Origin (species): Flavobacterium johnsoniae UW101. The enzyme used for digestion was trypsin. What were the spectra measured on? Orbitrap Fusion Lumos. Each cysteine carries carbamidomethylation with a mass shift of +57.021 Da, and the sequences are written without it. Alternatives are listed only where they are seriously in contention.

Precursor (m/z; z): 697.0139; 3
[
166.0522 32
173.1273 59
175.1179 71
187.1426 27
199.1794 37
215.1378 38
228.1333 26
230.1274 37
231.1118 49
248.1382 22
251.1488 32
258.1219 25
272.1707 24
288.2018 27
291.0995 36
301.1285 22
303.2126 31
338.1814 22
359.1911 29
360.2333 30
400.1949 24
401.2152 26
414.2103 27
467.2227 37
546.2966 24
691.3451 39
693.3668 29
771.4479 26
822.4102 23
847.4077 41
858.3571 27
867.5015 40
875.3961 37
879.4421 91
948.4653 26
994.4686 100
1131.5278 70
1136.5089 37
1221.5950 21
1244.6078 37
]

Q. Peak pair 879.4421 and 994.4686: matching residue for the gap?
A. The step is 115.0265; asparagine (N) with deamidation has residue mass 115.0269 and matches it.

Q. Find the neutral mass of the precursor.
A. (m/z − 1.00728) × 3 = 2088.020 Da.

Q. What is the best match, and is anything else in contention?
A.
  QFAVVYHLHN[+0.9840]WFENKR, probability 0.99

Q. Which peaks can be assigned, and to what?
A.
994.4686 y7
879.4421 y6
175.1179 y1
1131.5278 y8
691.3451 y10^2+
1244.6078 y9
251.1488 internal HL
303.2126 y2
693.3668 y5
414.2103 b7-18^2+
258.1219 b2-18
546.2966 y4
400.1949 internal VYH
822.4102 y12^2+
301.1285 internal YH
248.1382 a2
338.1814 y5-18^2+

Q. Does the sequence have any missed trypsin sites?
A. 1 in total, after K15.

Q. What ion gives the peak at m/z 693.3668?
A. m/z 693.3668 is identified as y5, representing the last 5 residues (FENKR), charge 1+.

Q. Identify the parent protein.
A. NADH-quinone oxidoreductase subunit C (nuoC, A5FKI8), residues 73 to 88.